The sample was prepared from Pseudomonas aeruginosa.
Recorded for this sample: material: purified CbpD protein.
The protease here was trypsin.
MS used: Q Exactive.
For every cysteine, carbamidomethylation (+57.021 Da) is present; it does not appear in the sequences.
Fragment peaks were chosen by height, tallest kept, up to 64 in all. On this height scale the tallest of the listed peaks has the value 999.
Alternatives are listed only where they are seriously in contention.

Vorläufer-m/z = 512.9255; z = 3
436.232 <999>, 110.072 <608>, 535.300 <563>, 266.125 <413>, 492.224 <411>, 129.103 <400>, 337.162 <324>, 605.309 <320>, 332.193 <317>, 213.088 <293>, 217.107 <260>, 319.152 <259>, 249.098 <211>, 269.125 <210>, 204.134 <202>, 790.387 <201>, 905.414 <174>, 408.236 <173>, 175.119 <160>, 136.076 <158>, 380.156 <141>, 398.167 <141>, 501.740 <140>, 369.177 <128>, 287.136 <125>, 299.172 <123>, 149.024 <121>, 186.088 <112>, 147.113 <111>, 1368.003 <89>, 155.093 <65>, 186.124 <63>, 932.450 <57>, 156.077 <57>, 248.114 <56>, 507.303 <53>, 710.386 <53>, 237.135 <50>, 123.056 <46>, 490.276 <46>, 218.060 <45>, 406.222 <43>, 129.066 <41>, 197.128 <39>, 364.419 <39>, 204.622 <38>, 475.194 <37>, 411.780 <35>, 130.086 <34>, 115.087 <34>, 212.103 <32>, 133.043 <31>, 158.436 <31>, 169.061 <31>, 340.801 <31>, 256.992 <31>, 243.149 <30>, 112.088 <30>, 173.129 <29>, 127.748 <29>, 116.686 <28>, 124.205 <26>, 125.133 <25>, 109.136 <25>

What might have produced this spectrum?
HQAVVPDGQLCGAGK
Probability: 99%

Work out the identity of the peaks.
436.23,b4
110.07,imm. H
535.30,b5
266.13,b2
492.22,y5
129.10,y1-18
337.16,b3
605.31,y6
332.19,y4
213.09,internal PD
319.15,b3-18
249.10,b2-17
204.13,y2
790.39,y8
905.41,y9
408.24,a4
398.17,internal PDGQ
501.74,y10^2+
369.18,internal VPDG
299.17,internal QAV
186.09,internal GQ
147.11,y1
186.12,y2-18
248.11,b2-18
507.30,a5
218.06,internal CG
129.07,internal GA
197.13,internal VP
475.19,y5-17
130.09,y1-17
133.04,imm. C(cam)

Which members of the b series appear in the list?
b2, b3, b4 and b5.

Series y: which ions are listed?
y1, y2, y4, y5, y6, y8, y9 and y10.

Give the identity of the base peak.
m/z: 436.232 | Ion: b4 | Description: the first 4 residues (HQAV), charge 1+